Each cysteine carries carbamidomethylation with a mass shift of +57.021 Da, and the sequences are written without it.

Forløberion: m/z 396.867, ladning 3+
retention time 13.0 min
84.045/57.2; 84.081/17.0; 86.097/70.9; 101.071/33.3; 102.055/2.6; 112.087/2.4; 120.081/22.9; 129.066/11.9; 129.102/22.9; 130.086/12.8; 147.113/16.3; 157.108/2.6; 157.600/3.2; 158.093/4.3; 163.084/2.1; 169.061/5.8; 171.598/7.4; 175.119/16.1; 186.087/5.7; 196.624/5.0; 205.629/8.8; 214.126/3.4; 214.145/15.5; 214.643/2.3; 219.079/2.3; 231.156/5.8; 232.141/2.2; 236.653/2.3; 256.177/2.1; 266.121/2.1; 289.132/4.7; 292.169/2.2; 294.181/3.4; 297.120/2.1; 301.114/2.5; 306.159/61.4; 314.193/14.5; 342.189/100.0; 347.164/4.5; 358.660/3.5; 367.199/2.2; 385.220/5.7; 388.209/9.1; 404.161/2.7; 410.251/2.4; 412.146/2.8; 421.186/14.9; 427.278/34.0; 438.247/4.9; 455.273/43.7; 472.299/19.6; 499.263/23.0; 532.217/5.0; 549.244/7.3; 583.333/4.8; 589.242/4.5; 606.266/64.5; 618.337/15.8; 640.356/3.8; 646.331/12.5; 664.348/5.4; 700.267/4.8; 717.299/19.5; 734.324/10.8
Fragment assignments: 175.12 -> y1 +R | 306.16 -> y2 +M | 421.19 -> y3 +D | 549.24 -> y4 +Q | 606.27 -> y5 +G | 734.32 -> y6 +Q | 342.19 -> b3 +RGQ | 171.60 -> b3^2 | 455.27 -> b4 +I | 583.33 -> b5 +Q | 292.17 -> b5^2 | 640.36 -> b6 +G | 157.11 -> y1-18 | 158.09 -> y1-17 | 289.13 -> y2-17 | 404.16 -> y3-17 | 532.22 -> y4-17 | 266.12 -> y4-18^2 | 589.24 -> y5-17 | 717.30 -> y6-17 | 358.66 -> y6-18^2 | 163.08 -> b3-17^2 | 438.25 -> b4-17 | 314.19 -> a3 | 427.28 -> a4 | 186.09 -> int GQ | 301.11 -> int GQD | 84.05 -> imm Q-17 | 86.10 -> imm L/I | 101.07 -> imm Q | 112.09 -> imm R-17
Putative peptide: RGQIQGQDMR
Match confidence: confident
Alternatives: none close
Molecular formula: C46H81N19O16S
Monoisotopic mass: 1187.5829 Da
Share of listed intensity explained: 69%
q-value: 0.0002
Measured neutral mass: 1187.579 Da
Residues the ladder does not order: R1-Q3

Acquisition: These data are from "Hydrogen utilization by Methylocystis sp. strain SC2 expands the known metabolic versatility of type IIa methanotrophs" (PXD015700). Species of origin: Methylocystis hydrogenophila. Enzyme: trypsin. What were the spectra measured on? Q Exactive.